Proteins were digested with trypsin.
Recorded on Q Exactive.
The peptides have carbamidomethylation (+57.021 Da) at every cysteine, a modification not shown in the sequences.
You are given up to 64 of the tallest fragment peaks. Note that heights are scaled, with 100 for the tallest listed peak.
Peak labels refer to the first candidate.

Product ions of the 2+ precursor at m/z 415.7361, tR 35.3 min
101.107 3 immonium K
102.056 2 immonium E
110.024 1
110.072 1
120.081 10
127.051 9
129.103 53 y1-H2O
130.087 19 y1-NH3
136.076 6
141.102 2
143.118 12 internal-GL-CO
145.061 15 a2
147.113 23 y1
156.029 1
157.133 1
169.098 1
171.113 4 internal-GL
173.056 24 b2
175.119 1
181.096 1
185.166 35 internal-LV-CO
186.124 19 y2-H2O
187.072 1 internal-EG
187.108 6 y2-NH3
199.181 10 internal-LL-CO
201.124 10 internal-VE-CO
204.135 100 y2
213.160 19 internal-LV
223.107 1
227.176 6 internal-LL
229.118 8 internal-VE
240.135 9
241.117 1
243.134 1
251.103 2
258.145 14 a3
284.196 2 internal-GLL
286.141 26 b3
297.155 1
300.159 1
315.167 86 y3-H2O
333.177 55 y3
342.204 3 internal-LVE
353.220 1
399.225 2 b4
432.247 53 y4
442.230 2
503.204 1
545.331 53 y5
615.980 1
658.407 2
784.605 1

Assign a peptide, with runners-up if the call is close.
DGLLVEGK, 99%

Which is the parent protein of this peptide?
Lipoprotein (HMPREF9195_02372, A0AA87NN64, Treponema medium), residues 211 to 218.